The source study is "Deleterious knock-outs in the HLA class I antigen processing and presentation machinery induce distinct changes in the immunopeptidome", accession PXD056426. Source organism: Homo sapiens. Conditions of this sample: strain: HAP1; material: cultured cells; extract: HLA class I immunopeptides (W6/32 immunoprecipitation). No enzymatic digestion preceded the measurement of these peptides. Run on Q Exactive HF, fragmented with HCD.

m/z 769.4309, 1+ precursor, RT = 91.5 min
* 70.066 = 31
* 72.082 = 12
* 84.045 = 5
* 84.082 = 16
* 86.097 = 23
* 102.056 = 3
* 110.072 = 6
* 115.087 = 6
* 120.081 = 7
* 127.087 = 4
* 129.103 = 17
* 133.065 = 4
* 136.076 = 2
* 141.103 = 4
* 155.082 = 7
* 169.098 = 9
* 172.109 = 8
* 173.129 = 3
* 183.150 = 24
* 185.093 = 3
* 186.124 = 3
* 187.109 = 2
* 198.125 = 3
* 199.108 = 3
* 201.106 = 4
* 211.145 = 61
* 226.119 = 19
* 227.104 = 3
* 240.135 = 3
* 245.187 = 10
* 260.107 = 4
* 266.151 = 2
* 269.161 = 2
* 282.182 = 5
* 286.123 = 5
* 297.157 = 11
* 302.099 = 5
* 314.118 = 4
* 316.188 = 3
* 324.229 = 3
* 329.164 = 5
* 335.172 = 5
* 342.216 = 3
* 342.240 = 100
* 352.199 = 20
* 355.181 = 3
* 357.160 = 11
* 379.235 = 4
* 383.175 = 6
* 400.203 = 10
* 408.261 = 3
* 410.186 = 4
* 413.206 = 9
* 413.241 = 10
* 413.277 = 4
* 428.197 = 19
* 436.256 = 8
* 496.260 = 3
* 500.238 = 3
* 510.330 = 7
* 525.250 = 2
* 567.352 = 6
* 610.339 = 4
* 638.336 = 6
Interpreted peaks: 245.187 [y2+] | 342.240 [y3+] | 413.277 [y4+] | 510.330 [y5+] | 567.352 [y6+] | 260.107 [b3+] | 357.160 [b4+] | 428.197 [b5+] | 525.250 [b6+] | 638.336 [b7+] | 324.229 [y3-H2O+] | 410.186 [b5-H2O+] | 329.164 [a4+] | 400.203 [a5+] | 610.339 [a7+] | 226.119 [int(GPA)] | 266.151 [int(PAP)] | 282.182 [int(APL)] | 286.123 [int(MGP)] | 379.235 [int(PAPL)] | 70.066 [immonium P] | 86.097 [immonium L/I]
Peptide call: AMGPAPLI (secure)
Modified residues: none | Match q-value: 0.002 | From protein: DNA-binding protein SATB1 (SATB1, Q01826) | Residues: 457-464 | Species: Homo sapiens | Precursor neutral mass: 768.424 Da | Order taken from the database: A1-M2